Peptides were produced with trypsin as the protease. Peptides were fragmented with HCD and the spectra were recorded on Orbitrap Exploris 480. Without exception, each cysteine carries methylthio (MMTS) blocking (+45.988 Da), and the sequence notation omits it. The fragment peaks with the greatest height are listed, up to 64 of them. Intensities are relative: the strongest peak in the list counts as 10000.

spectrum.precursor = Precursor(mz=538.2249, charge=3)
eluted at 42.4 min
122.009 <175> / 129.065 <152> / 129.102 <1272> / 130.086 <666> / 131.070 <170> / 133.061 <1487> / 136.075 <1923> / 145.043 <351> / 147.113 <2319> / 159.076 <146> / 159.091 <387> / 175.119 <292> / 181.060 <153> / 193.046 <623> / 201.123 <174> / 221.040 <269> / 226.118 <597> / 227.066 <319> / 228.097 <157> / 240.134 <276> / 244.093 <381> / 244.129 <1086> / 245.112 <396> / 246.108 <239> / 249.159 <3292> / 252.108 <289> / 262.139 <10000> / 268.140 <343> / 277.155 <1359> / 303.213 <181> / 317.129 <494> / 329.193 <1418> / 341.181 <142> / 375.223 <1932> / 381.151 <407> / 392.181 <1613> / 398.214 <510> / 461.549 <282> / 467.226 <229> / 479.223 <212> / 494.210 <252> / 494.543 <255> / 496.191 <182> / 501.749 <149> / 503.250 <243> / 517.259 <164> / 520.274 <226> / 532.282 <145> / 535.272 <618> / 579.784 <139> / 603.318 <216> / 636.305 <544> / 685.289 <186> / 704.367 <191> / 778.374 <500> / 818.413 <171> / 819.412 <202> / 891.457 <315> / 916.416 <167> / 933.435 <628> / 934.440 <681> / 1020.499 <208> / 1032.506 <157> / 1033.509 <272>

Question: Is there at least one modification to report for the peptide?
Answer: Yes. Reportable: phosphorylation on S11.

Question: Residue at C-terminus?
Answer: Arginine, written R.

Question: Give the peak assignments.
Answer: [(175.119, "y1 +R"), (329.193, "y3 +PG"), (496.191, "y4 +S(ph)"), (317.129, "y5++ +H"), (685.289, "y12++"), (244.093, "b2 +DQ"), (398.214, "y4-H3PO4"), (535.272, "y5-H3PO4"), (268.140, "y5-H3PO4++"), (778.374, "y7-H3PO4"), (891.457, "y8-H3PO4"), (1020.499, "y9-H3PO4"), (636.305, "y12-H3PO4++"), (227.066, "b2-NH3"), (159.091, "imm. W")]

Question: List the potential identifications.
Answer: DQGGHEIGWHS(ph)PGR
Reliability: 99%

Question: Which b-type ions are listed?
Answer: b2.

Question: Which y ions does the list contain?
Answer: y1, y3, y4, y5 and y12.

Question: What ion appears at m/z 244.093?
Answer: You are looking at b2 at m/z 244.093, which corresponds to the first 2 residues (DQ), charge 1+.

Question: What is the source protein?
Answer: non-specific serine/threonine protein kinase (AXG93_1762s1220, A0A176WAL4), residues 1123 to 1136 (not unique: other genes encoding it, 1).